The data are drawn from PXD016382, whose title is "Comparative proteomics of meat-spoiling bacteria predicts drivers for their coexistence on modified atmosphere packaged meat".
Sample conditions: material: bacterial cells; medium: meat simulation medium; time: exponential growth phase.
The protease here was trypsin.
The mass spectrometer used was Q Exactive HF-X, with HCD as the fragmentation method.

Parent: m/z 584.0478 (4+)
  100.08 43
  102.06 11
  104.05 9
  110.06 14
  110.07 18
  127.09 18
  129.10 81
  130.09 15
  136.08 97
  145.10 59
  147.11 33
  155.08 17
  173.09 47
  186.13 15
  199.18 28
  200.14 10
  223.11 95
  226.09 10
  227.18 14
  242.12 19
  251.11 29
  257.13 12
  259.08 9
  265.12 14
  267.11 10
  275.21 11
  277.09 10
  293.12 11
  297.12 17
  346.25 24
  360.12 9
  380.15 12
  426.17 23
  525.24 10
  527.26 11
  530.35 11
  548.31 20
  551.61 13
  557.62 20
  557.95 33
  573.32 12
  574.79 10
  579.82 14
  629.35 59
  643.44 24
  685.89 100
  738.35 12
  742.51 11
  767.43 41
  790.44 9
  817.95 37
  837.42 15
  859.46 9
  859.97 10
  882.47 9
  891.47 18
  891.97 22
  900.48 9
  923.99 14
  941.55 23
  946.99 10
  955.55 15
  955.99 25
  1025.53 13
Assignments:
mz,ion
147.11,y1 +K
275.21,y2 +K
346.25,y3 +A
548.31,y5 +SD
790.44,y7 +LE
579.82,y10^2 +RPD
629.35,y11^2 +V
685.89,y12^2 +I
767.43,y13^2 +Y
817.95,y14^2 +T
891.47,y15^2 +M[+15.9949]
955.99,y16^2 +E
173.09,b2 +AT
129.10,y1-18
130.09,y1-17
882.47,y15-18^2
923.99,y16-64^2
946.99,y16-18^2
155.08,b2-18
242.12,b3-18
145.10,a2
200.14,internal AK
223.11,internal SY-28
251.11,internal SY
259.08,internal EM[+15.9949]-18
265.12,internal TY
277.09,internal EM[+15.9949]
293.12,internal YE
380.15,internal SYE
102.06,immonium E
104.05,immonium M
136.08,immonium Y
891.97,y15^2+i
First choice: ATSYEM[+15.9949]TYIVRPDLESDAKK (firm)
Modifications: oxidation on M6; Monoisotopic mass: 2332.1257 Da; Mass error: +15.6 ppm; Intensity explained: 67%; Backbone bonds with an ion: 13 of 19; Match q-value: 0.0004; Order taken from the database: A1-T2, S3-Y4, R11-D13, L14-E15, S16-D17